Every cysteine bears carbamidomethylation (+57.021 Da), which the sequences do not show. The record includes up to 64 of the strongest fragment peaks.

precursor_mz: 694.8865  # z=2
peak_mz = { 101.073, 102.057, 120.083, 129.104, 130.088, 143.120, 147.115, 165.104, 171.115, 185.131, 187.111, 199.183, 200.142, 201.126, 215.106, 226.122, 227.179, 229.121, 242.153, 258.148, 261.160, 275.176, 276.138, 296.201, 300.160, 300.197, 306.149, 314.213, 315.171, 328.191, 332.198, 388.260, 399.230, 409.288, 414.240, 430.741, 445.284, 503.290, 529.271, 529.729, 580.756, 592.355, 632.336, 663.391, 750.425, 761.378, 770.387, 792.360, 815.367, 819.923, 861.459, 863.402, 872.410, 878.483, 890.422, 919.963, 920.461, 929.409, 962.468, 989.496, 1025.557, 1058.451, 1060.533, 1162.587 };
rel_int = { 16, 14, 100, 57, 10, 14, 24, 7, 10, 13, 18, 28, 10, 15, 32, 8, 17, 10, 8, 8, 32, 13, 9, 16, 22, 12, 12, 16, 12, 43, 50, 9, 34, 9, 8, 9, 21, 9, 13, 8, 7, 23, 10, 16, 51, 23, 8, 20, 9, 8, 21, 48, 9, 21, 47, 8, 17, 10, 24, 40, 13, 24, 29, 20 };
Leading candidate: LLSLVASNNSEGGK - 90%
Mods: none | Elemental formula: C58H101N17O22 | Calculated monoisotopic mass: 1387.7307 Da | Explained intensity: 30% | Order not fixed by the main ion series: S7-E11
Assigned peaks: 147.12 y1; 261.16 y3; 792.36 y8; 863.40 y9; 962.47 y10; 1162.59 y12; 227.18 b2; 314.21 b3; 129.10 y1-18; 130.09 y1-17; 187.11 y2-17; 529.27 y11-18^2+; 296.20 b3-18; 409.29 b4-18; 199.18 a2; 258.15 int(VAS); 300.20 int(SLV); 102.06 immonium E

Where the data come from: Recorded for this sample: material: bacterial cells; medium: meat simulation medium; time: exponential growth phase. Proteins were digested with trypsin. The mass spectrometer used was Q Exactive HF-X, with HCD as the fragmentation method.